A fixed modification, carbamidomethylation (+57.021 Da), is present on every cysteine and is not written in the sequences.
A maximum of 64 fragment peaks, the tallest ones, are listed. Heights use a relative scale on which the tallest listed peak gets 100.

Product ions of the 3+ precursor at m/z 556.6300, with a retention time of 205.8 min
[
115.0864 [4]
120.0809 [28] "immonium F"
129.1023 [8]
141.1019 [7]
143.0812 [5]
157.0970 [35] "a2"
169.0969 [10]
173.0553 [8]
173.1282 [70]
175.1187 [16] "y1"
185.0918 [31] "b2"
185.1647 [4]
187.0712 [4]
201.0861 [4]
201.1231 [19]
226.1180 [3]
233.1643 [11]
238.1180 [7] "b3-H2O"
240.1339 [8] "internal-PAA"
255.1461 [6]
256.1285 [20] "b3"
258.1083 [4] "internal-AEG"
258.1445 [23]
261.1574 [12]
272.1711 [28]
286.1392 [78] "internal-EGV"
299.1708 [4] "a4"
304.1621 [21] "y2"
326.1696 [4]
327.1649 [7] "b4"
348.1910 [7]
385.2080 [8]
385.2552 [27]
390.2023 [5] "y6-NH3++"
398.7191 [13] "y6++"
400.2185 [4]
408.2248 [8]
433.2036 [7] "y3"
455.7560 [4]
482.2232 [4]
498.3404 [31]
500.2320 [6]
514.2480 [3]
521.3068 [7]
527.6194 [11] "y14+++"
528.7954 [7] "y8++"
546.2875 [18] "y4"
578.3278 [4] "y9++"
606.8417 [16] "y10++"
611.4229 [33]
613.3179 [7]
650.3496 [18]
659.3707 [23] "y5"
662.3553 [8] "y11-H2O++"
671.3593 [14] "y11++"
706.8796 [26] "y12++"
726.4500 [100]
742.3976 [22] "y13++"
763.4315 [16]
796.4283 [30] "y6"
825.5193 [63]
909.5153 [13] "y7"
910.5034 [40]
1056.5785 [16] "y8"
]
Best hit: SPAAEGVFLHLLEER - 0.99
PTMs: none; Precursor error: +0.2 ppm; Explained intensity: 44%; Bond coverage: 14 of 14; Precursor neutral mass: 1666.868 Da; Order taken from the database: none

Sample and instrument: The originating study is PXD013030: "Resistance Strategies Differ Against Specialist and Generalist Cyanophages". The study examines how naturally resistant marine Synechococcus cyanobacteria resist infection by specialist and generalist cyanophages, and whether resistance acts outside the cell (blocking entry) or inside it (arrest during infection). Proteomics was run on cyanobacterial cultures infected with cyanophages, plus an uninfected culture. Sample conditions: organism: Synechococcus; treatment: cyanophage infection. Protein cleavage by trypsin. How were the spectra acquired? On Q Exactive, using HCD.